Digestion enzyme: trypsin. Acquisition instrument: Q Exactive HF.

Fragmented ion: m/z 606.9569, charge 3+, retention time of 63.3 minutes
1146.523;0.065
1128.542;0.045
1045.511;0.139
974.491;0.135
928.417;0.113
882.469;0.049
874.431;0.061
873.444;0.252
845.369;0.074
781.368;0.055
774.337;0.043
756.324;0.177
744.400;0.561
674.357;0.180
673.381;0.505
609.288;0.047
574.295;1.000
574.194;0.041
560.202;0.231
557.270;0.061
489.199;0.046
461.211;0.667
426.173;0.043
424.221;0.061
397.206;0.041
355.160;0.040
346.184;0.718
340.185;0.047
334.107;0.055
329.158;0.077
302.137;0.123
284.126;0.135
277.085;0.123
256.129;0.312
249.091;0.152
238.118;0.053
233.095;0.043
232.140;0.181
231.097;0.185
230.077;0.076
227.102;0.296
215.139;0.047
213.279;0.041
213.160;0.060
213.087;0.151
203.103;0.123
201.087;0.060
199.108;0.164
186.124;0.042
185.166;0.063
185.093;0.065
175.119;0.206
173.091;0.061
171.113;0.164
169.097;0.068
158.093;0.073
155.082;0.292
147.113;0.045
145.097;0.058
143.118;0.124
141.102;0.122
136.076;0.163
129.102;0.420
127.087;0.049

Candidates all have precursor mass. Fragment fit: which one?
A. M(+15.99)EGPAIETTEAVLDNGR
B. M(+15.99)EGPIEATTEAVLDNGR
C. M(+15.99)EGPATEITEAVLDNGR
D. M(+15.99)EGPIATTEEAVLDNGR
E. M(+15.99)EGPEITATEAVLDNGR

Chosen: E (M(+15.99)EGPEITATEAVLDNGR).

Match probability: 99%
Peak identities:
127.087	int. GP-CO
143.118	int. AV-CO
145.097	int. TA-CO
155.082	int. GP
158.093	y(1)-NH3
171.113	int. AV
173.091	int. TA
175.119	y(1)
185.166	int. VL-CO
199.108	int. PE-CO
201.087	int. EA
203.103	int. TE-CO
213.087	b(2)-CH4SO
213.160	int. VL
215.139	int. IT
227.102	int. PE
230.077	int. DN
231.097	int. TE
232.140	y(2)
249.091	a(2)
277.085	b(2)
284.126	int. EGP
302.137	int. ATE
329.158	y(3)-NH3
334.107	b(3)
340.185	int. PEI
346.184	y(3)
397.206	int. GPEI
461.211	y(4)
557.270	y(5)-NH3
560.202	b(5)
574.295	y(5)
609.288	b(6)-CH4SO
744.400	y(7)
756.324	b(7)-H2O
774.337	b(7)
781.368	b(8)-CH4SO
845.369	b(8)
873.444	y(8)
928.417	b(9)-H2O
974.491	y(9)